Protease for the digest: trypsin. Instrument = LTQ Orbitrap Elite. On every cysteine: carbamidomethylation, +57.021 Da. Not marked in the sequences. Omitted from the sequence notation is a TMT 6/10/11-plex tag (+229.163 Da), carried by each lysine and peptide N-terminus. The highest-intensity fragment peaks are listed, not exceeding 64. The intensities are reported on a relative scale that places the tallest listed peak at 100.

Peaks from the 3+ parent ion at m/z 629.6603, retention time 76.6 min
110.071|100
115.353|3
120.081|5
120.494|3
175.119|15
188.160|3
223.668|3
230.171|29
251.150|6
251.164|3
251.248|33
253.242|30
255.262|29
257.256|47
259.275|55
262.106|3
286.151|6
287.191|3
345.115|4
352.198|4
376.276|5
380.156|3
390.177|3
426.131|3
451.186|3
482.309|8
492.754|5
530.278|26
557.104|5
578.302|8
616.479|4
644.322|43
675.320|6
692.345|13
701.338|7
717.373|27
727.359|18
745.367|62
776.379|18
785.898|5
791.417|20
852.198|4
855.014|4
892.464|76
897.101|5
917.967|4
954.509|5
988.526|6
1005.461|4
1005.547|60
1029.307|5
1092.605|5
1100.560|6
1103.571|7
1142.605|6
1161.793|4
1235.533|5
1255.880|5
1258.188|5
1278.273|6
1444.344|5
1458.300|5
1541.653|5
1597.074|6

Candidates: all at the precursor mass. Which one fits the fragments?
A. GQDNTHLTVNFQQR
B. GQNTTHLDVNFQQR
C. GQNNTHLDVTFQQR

A, i.e. GQDNTHLTVNFQQR.

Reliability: very high
Explained peaks: immonium H 110.07, y7 892.46, b5 745.37, y8 1005.55, b4 644.32, intact tag 230.17, a5 717.37, b3 530.28, y6 791.42, b5-H2O 727.36, y1 175.12, y5 692.35, y4 578.30, y2-NH3 286.15, HL internal 251.15, y5-NH3 675.32, y9 1142.61, y8-NH3 988.53, immonium F 120.08, THL internal 352.20, b1 287.19, NFQ internal 390.18